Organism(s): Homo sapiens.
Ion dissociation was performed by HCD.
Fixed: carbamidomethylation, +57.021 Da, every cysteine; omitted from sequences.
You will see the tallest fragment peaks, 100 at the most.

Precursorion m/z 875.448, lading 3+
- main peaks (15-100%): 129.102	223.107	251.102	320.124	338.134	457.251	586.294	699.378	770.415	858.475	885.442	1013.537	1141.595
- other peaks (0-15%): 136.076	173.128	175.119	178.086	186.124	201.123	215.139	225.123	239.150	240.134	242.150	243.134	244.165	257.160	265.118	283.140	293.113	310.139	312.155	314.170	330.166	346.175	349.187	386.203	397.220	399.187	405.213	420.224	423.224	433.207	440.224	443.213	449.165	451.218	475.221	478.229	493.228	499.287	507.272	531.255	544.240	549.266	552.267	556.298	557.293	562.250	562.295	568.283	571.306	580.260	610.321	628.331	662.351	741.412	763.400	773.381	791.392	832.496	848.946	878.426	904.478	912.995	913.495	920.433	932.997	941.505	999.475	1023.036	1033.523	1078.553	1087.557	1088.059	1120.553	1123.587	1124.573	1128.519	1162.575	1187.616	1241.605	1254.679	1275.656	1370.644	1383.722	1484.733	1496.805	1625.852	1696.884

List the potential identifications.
{"SYSLEYGKAELEIQKDALEPGQR": 0.99}

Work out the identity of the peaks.
immonium Y 136.08; int SL-CO 173.13; y1 175.12; int GK 186.12; int SL 201.12; int LE-CO 215.14; a2 223.11; int LE-H2O 225.12; int IQ 242.15; int LE 243.13; b2 251.10; int QK 257.16; int EY-CO 265.12; int PGQ 283.14; int EY 293.11; a3 310.14; int SLE-H2O 312.16; int AEL 314.17; b3-H2O 320.12; int SLE 330.17; b3 338.13; int YGK 349.19; int GKAE 386.20; int YGKA 420.22; a4 423.22; b4-H2O 433.21; y4-NH3 440.22; int AELE 443.21; b4 451.22; y4 457.25; int EYGK 478.23; int YSLE 493.23; int EIQK 499.29; y9++ 507.27; a5 552.27; b5-H2O 562.25; y10-H2O++ 562.30; y5-H2O 568.28; y10++ 571.31; b5 580.26; y5 586.29; y6 699.38; y7 770.42; y15++ 848.95; y8 885.44; y16-NH3++ 904.48; y16++ 913.00; y16++ 13C 913.50; y17-NH3++ 933.00; y17++ 941.51; b9 999.48; y9 1013.54; y18++ 1023.04; y19-H2O++ 1078.55; y19++ 1087.56; y19++ 13C 1088.06; y10-H2O 1123.59; y10-NH3 1124.57; b10 1128.52; y10 1141.60; y21++ 1187.62; b11 1241.61; y11 1254.68; b12 1370.64; y12 1383.72; y13 1496.81; y14 1625.85; y15 1696.88

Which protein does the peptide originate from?
Adenine phosphoribosyltransferase (APRT, P07741), residues 100 to 122.

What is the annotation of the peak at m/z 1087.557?
The annotation at m/z 1087.557 is y19++, which stands for the last 19 residues (EYGKAELEIQKDALEPGQR), charge 2+.

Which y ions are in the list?
y1, y4, y5, y6, y7, y8, y9, y10, y11, y12, y13, y14, y15, y16, y17, y18, y19 and y21.

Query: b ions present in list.
b2, b3, b4, b5, b9, b10, b11 and b12.